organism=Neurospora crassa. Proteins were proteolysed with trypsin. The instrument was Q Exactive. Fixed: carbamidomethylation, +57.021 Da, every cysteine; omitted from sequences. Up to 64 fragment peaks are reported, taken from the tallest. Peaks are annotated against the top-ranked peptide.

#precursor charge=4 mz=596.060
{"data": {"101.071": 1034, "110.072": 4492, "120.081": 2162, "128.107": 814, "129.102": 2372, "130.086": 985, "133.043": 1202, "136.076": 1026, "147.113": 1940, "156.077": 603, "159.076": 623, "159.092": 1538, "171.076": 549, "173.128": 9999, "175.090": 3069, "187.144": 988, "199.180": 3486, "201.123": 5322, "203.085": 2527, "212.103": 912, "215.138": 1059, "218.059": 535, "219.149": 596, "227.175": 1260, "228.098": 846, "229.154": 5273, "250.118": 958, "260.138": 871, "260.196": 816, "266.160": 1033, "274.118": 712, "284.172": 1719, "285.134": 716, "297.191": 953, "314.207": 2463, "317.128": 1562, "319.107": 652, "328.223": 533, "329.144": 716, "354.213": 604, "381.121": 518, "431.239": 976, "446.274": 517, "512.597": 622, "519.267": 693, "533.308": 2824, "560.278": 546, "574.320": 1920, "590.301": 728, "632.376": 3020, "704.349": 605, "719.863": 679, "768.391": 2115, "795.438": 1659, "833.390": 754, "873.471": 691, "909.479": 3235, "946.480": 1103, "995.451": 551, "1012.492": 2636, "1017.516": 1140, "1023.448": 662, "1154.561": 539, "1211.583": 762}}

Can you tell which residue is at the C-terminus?
Lysine (K)

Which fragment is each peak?
147.113 y1 +K | 284.172 y2 +H | 431.239 y3 +F | 560.278 y4 +E | 833.390 y6 +CL | 946.480 y7 +L | 1017.516 y8 +A | 1154.561 y9 +H | 1211.583 y10 +G | 719.863 y13++ +GGI | 768.391 y14++ +P | 512.597 y14+++ | 201.123 b2 +TV | 314.207 b3 +L | 129.102 y1-H2O | 130.086 y1-NH3 | 266.160 y2-H2O | 173.128 a2 | 212.103 internal PGG | 319.107 internal TGC | 328.223 internal LIT | 519.267 internal PGGIGH | 110.072 imm(H) | 120.081 imm(F) | 133.043 imm(C(cam))

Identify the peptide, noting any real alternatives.
TVLITGCTPGGIGHALCLEFHK
Confidence in the match: high, 99%

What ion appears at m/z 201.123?
The ion b2 gives the peak at m/z 201.123; it corresponds to the first 2 residues (TV), charge 1+.

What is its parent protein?
Short chain dehydrogenase/reductase (NCU07904, Q7SA13), residues 10 to 31.

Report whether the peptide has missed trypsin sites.
Count: 0.